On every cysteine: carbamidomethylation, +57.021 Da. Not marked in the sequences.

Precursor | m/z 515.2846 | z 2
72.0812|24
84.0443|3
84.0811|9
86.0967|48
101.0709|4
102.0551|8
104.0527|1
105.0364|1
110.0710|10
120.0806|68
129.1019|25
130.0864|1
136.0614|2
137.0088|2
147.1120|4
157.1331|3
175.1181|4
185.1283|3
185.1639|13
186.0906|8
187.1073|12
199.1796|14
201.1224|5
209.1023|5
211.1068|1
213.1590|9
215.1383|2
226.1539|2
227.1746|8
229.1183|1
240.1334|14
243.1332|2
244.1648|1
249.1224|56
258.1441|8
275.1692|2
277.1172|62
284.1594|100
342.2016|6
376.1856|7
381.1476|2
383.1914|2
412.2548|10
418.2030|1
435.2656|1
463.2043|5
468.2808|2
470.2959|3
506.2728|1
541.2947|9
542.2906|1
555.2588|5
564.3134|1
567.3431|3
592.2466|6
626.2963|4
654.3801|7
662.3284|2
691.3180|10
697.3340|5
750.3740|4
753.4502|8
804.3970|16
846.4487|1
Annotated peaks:
  187.11 y2
  284.16 y3
  412.25 y4
  541.29 y5
  654.38 y6
  753.45 y7
  277.12 b2
  376.19 b3
  249.12 a2
  506.27 parent-H2O++
  185.16 int. VI-CO
  201.12 int. EV-CO
  211.11 int. EV-H2O
  213.16 int. VI
  215.14 int. IE-CO
  226.15 int. KP
  229.12 int. EV
  240.13 int. EK-H2O
  243.13 int. IE
  258.14 int. EK
  342.20 int. EVI
  468.28 int. IEKP
  470.30 int. VIEK
  72.08 V immonium
  84.04 E-H2O immonium
  84.08 K-NH3 immonium
  86.10 L/I immonium
  102.06 E immonium
  120.08 F immonium
Rank 1: FEVIEKPPA
Confidence: high, 99%
Molecular formula: C49H76N10O14; Mass error: +0.4 ppm; Intensity explained: 75%; Bonds covered: 6 of 8; Measured neutral mass: 1028.555 Da
Probably co-isolated: HALLEADVAAHQDR/3 at m/z 515.93, with y1 175.12, b2 209.10, y3 418.20, y4 555.26, b5 564.31, y5 626.30, y6 697.33, b7 750.37

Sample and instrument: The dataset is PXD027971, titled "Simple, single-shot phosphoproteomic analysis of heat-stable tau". Organisms in this study: Macaca mulatta and Rattus norvegicus. Sample conditions: material: dorsolateral prefrontal cortex; time: 7 years of age; age group: young; extract: heat-stable fraction, total lysate (unenriched). The digest was prepared with trypsin. Tandem mass spectra were obtained on Q Exactive.